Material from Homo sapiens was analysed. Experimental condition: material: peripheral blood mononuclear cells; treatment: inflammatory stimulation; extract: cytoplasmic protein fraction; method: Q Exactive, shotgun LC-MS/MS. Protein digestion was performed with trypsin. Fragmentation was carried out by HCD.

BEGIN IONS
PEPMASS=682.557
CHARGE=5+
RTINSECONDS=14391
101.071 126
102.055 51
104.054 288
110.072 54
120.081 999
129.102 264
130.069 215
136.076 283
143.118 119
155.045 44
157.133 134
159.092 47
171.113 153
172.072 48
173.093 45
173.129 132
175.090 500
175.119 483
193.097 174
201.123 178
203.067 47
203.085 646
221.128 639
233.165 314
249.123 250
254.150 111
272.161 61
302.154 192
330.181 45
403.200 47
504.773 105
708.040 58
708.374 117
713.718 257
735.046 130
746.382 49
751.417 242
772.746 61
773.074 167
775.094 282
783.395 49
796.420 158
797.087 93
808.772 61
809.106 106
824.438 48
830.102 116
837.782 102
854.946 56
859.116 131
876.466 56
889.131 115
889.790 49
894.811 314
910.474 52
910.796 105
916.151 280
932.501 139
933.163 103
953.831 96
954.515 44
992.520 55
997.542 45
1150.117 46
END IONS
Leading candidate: MAVTFIGNSTAIQELFKRISEQFTAM[Oxidation]FRR
Match confidence: strong
Also possible: -
Elemental formula: C152H242N42O43S2
Monoisotopic mass: 3407.7482 Da
Share of listed intensity explained: 44%
Bond coverage: 11 of 28
Species: Homo sapiens
Order taken from the database: M1-A2, G7-N8, Q13-R28
Matched peaks:
  101.071 imm(Q)
  102.055 imm(E)
  104.054 imm(M)
  120.081 imm(F)
  175.090 a2
  175.119 y1
  203.085 b2
  254.150 internal AVT-H2O
  272.161 internal AVT
  302.154 b3
  403.200 b4
  735.046 y17^3+
  772.746 y18^3+
  773.074 y18^3+ M+1
  796.420 y19^3+
  830.102 y20^3+
  859.116 y21^3+
  916.151 y23^3+
  953.831 y24^3+
  1150.117 y18-NH3^2+